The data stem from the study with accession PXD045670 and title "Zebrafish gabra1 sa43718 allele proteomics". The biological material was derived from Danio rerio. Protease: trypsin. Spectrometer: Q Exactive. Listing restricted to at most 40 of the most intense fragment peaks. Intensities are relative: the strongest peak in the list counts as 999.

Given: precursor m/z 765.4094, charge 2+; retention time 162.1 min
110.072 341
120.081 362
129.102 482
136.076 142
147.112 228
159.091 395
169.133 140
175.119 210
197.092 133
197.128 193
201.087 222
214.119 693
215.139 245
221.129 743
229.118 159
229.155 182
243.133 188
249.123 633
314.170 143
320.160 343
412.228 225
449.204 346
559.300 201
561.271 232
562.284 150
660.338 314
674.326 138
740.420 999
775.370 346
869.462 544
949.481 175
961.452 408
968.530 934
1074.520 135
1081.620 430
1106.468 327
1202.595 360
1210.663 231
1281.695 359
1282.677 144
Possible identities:
  TFAEIVEPFHAIR | 0.99
Mods: none | Calculated monoisotopic mass: 1528.8038 Da | Precursor mass error: +0.3 ppm | Explained intensity: 58% | Bonds covered: 7 of 12 | Protein: NADH dehydrogenase [ubiquinone] 1 subunit C2 (ndufc2, Q5BJK4) | Neutral mass: 1528.804 Da
Fragment assignments: {"740.420": "y6", "968.530": "y8", "221.129": "a2", "249.123": "b2", "869.462": "y7", "1081.620": "y9", "120.081": "immonium F", "1281.695": "y11", "449.204": "b4", "320.160": "b3", "110.072": "immonium H", "215.139": "int. EI-CO", "1210.663": "y10", "201.087": "int. AE", "175.119": "y1", "243.133": "int. EI", "229.118": "int. VE", "562.284": "b5", "314.170": "int. AEI"}
Apparently also in the isolation window: KM(ox)DAVVEDSDLLWTDFHQK (3+, m/z 765.03): y1 147.112, y3 412.228, y4 559.300, b5 561.271, b6 660.338, y5 674.326, y6 775.370, y7 961.452, b10 1106.468